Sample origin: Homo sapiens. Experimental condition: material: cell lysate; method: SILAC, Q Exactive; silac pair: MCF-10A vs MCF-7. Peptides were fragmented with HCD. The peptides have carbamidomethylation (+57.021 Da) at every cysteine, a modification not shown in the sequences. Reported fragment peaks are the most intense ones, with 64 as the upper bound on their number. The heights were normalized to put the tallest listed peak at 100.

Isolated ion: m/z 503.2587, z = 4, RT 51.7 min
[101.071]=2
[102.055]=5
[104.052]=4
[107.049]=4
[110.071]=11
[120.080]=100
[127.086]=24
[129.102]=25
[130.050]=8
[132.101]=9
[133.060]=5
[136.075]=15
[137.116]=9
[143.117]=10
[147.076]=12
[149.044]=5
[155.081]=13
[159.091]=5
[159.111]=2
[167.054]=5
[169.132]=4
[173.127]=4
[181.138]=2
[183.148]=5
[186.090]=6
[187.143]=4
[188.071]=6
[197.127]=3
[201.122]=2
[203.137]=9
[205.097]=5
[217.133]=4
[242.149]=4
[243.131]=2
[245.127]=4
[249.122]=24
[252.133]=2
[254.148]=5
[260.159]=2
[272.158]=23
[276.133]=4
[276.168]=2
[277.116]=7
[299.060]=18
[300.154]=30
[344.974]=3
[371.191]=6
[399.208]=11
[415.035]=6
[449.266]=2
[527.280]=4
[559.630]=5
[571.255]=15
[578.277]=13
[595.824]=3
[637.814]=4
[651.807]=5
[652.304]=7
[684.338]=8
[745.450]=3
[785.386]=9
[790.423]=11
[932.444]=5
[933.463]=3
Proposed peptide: FEGPPFKFKFTIGDHSR (very high, 99%)
PTMs: none
Formula: C96H136N24O24
Calculated monoisotopic mass: 2009.0159 Da
Backbone bonds with an ion: 8 of 16
Neutral mass: 2009.006 Da
Order taken from the database: F1-E2, P5-K9, G13-D14, H15-R17
Marked peaks: 102.06 [Imm-E] | 110.07 [Imm-H] | 120.08 [Imm-F] | 249.12 [a2] | 252.13 [int. GPP] | 254.15 [int. TIG-H2O] | 272.16 [int. TIG] | 277.12 [b2] | 399.21 [y3] | 527.28 [y13³⁺] | 559.63 [y14³⁺] | 571.26 [y5] | 684.34 [y6] | 785.39 [y7] | 790.42 [y13²⁺] | 932.44 [y8]